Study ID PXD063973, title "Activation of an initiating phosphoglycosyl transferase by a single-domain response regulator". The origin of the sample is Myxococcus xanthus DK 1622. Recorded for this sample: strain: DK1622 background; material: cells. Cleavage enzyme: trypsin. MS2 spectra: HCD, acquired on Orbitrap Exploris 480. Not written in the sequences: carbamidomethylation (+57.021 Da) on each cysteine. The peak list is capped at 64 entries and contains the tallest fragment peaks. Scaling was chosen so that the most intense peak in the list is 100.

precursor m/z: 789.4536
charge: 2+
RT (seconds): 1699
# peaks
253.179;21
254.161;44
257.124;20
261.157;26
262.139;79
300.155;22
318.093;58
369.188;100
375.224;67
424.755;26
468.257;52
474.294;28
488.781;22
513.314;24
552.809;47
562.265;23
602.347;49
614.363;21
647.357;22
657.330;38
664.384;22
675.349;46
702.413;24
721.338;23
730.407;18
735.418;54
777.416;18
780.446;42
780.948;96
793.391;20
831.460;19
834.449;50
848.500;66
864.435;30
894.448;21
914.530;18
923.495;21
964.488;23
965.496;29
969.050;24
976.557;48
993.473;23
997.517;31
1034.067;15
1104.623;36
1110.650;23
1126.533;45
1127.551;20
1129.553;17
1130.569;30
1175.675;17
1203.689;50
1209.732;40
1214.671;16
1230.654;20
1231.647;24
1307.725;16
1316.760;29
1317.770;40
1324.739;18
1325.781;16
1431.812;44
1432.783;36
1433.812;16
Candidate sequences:
1. RPDVPVALQQVLDK, very high
Modified residues: none; Theoretical neutral mass: 1576.8937 Da; Share of listed intensity explained: 58%; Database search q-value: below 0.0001
What each peak is: b2 at 254.161 | int QQ at 257.124 | y2 at 262.139 | b3 at 369.188 | y3 at 375.224 | b8^2 at 424.755 | b4 at 468.257 | y4 at 474.294 | b9^2 at 488.781 | b10^2 at 552.809 | y5 at 602.347 | b6-NH3 at 647.357 | b6 at 664.384 | y6 at 730.407 | b7 at 735.418 | prec-H2O^2 at 780.446 | prec-NH3^2 at 780.948 | b8-NH3 at 831.460 | b8 at 848.500 | y8 at 914.530 | b9 at 976.557 | b10 at 1104.623 | y10 at 1110.650 | b11 at 1203.689 | y11 at 1209.732 | y12-NH3 at 1307.725 | b12 at 1316.760 | b12 isotope at 1317.770 | y12 at 1324.739 | b13 at 1431.812